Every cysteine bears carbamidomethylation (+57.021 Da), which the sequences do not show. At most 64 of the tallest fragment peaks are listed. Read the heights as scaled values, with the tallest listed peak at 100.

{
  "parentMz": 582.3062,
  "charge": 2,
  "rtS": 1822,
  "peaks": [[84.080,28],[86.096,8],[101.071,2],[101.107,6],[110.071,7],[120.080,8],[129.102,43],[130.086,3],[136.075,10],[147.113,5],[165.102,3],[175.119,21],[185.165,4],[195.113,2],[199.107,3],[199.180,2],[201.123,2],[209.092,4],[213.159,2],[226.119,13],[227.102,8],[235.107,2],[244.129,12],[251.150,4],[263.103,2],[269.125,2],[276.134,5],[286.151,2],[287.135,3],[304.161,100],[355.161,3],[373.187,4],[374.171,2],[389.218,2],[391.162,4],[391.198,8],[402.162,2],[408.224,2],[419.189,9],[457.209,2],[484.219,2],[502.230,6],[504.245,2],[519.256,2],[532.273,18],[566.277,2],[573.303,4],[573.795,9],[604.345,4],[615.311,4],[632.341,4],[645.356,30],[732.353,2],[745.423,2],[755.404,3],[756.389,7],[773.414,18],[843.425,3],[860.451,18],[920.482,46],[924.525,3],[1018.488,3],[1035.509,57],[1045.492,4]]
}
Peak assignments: 84.080 (immonium K-NH3), 86.096 (immonium L/I), 101.071 (immonium Q), 101.107 (a1), 120.080 (immonium F), 175.119 (y1), 226.119 (b2-H2O), 227.102 (b2-NH3), 235.107 (int(DF-CO)), 244.129 (b2), 263.103 (int(DF)), 276.134 (int(FQ)), 286.151 (y2-H2O), 287.135 (y2-NH3), 304.161 (y2), 373.187 (b3-H2O), 374.171 (b3-NH3), 389.218 (int(FQL)), 391.162 (int(DFQ)), 391.198 (b3), 402.162 (y3-NH3), 419.189 (y3), 502.230 (b4-NH3), 504.245 (int(DFQL)), 519.256 (b4), 532.273 (y4), 573.303 (precursor-H2O++), 573.795 (precursor-NH3++), 604.345 (a5), 615.311 (b5-NH3), 632.341 (b5), 645.356 (y5), 745.423 (b6), 755.404 (y6-H2O), 756.389 (y6-NH3), 773.414 (y6), 843.425 (b7-NH3), 860.451 (b7), 920.482 (y7), 1018.488 (y8-NH3), 1035.509 (y8)
Call: KDFQLLDER 0.99
Molecular formula: C51H82N14O17
Precursor mass error: -0.3 ppm
Intensity explained: 81%
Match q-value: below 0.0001
Precursor neutral mass: 1162.598 Da
Residues the ladder does not order: none

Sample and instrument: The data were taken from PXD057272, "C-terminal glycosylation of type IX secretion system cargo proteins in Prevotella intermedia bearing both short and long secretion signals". Sample origin: Prevotella intermedia ATCC 25611 = DSM 20706. Recorded for this sample: strain: ATCC 25611; medium: brain-heart infusion and tryptic soy broth with hemin, vitamin K and cysteine; time: 24 h growth. Protease: trypsin. Instrument | Orbitrap Fusion Lumos.